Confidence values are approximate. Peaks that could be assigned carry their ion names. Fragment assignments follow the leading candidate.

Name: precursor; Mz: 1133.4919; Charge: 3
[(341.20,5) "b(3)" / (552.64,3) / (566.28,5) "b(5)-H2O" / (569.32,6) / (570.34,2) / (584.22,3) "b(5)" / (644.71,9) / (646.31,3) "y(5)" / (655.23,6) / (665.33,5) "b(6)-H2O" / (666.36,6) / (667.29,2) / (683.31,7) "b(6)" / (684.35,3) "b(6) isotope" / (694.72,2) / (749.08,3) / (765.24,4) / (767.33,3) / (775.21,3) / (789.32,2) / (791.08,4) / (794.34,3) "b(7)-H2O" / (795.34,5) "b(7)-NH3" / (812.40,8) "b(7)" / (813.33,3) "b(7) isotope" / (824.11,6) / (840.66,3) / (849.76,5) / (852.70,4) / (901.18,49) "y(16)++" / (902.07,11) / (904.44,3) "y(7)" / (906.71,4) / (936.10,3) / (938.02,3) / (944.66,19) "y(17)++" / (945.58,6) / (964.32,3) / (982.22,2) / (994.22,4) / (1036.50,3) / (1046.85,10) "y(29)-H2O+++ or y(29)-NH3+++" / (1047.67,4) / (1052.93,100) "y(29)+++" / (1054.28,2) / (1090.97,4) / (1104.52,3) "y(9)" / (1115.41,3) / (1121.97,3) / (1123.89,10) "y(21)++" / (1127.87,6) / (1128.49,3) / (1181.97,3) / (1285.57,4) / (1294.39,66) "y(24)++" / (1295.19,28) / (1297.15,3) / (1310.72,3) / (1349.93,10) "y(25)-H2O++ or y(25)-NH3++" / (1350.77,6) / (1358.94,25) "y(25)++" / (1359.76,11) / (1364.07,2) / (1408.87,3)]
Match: ENPDQVEPEDGSDVSPGPNSEDSIEEVKEDR - 99%
PTMs: none | Monoisotopic mass: 3397.4553 Da | Precursor error: -0.4 ppm | Intensity explained: 63% | Backbone bonds with an ion: 11 of 30 | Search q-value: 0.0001 | Source protein: Isoform 3 of Ligand-dependent corepressor (LCOR, Q96JN0-3) | Precursor neutral mass: 3397.454 Da

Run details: Sample species: Homo sapiens. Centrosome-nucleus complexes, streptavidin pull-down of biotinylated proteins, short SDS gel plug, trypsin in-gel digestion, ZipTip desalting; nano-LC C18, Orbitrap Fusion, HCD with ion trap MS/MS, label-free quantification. The protease here was trypsin. Acquisition details: instrument Orbitrap Fusion, fragmentation CID. Expect fragment mass errors of up to 0.5 m/z.